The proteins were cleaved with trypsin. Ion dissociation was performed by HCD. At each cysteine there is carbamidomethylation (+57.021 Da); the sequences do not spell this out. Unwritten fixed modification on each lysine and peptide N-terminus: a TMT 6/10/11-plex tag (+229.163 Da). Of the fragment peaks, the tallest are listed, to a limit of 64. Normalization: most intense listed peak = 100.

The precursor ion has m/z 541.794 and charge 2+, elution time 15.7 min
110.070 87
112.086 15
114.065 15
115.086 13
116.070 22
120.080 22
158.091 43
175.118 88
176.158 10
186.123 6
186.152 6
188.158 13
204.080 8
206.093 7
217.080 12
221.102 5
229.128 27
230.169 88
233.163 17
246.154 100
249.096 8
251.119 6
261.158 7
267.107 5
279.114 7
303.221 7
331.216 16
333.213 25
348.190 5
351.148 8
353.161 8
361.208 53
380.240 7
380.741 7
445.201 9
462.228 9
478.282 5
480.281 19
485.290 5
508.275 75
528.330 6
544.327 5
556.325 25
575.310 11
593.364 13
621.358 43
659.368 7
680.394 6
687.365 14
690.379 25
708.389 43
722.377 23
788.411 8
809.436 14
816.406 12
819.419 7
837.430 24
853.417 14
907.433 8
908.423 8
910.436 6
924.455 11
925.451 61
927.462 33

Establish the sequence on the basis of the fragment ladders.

The precursor ion (m/z 541.794, charge 2+) has a neutral mass of 1081.573 Da.

For the y series, read from the C-terminus and start from water plus a proton (19.018):
y1 175.118: +156.100 = R
y2 246.154: +71.036 = A
y4 462.228: +216.074 = maybe D + T, or E + S; order not shown
y5 575.310: +113.082 = L/I
y6 722.377: +147.067 = F
Intact peptide (MH+) less the final y ion: 360.20 = M with the terminal +229.16

From the N-terminus, the b series, with one proton (1.007) as its origin:
b1 361.208: +360.201 = M with the terminal +229.16
b2 508.275: +147.067 = F
b3 621.358: +113.083 = L/I
b4 708.389: +87.031 = S
b5 837.430: +129.041 = E
Last b ion to MH+ minus water: 227.14 = maybe A + R, or L/I + N, or Q + V; order not shown

The matching sequence is MFISEAR, which has a calculated mass of 1081.579 Da. The ladders do not distinguish L from I.

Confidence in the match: 0.99
Matched peaks: y2 246.15; tag ion 230.17; y1 175.12; b2 508.28; b1 361.21; b3 621.36; b4 708.39; y1-NH3 158.09; y2-NH3 229.13; a1 333.21; b4-H2O 690.38; b5 837.43; y6 722.38; imm F 120.08; a2 480.28; int(FI-CO) 233.16; imm R-NH3 112.09; a5 809.44; a3 593.36; int(SE) 217.08; y5 575.31; y4 462.23; y4-NH3 445.20; b5-H2O 819.42; int(FI) 261.16; a4 680.39; int(FIS) 348.19